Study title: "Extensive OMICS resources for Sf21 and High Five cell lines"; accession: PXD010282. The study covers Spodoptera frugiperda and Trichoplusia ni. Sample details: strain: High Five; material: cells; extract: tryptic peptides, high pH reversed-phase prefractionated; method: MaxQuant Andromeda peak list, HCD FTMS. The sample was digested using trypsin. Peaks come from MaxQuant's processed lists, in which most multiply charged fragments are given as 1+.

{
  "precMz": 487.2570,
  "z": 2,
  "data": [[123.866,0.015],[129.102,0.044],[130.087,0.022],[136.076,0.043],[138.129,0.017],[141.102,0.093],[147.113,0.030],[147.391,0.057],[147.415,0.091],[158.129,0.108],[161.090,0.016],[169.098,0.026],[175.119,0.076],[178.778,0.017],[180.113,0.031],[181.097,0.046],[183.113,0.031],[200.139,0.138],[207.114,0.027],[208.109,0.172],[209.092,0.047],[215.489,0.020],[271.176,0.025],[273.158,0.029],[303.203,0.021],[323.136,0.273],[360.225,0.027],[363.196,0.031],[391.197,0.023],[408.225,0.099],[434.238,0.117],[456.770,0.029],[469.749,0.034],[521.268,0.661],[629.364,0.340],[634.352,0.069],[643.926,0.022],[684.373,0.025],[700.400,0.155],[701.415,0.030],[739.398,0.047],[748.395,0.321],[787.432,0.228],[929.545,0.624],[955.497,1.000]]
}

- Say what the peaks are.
  175.12 = y_1 +R, 363.20 = y_3 +TS, 434.24 = y_4 +A, 521.27 = y_5 +S, 634.35 = y_6 +I, 748.40 = y_7 +N, 208.11 = b_2-18, 209.09 = b_2-17, 323.14 = b_3-17

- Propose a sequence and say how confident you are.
  QPNISATSR
How sure: 99%
Other possibilities: none found

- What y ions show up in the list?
  y1, y3, y4, y5, y6 and y7.

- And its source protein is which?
  Dynactin subunit 4 (LOC113501285, A0A7E5WDD4, Trichoplusia ni), residues 381 to 389.